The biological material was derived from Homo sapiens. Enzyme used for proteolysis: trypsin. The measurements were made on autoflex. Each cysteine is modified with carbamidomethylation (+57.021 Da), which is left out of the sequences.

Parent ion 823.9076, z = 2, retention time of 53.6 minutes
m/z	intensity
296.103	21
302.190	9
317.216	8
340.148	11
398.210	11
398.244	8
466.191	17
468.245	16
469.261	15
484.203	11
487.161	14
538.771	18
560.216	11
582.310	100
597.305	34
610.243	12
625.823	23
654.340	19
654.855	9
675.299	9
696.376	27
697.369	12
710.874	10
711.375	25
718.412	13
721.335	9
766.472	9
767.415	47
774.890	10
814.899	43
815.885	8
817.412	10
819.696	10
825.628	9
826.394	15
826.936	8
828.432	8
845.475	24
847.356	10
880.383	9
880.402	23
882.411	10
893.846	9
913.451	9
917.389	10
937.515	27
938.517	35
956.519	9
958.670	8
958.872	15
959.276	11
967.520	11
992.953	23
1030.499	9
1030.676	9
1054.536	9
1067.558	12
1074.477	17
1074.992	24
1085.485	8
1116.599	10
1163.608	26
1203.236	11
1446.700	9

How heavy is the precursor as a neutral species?
1645.801 Da = 2 × (m/z − 1.00728).

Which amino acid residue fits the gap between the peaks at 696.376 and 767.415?
A gap of 71.039 fits alanine (A), residue mass 71.037.

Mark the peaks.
{"597.305": "y5", "696.376": "y6", "767.415": "y7", "937.515": "y9", "469.261": "y9++", "1163.608": "y11", "582.310": "y11++", "625.823": "y12++", "654.340": "y13++", "710.874": "y14++", "340.148": "b3", "484.203": "b5", "880.402": "b9", "466.191": "b5-H2O", "814.899": "parent-H2O++", "468.245": "int(PEGIA)"}

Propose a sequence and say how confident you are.
[-17.0265]-QDLGSPEGIAVDHLGR
Probability correct: 0.99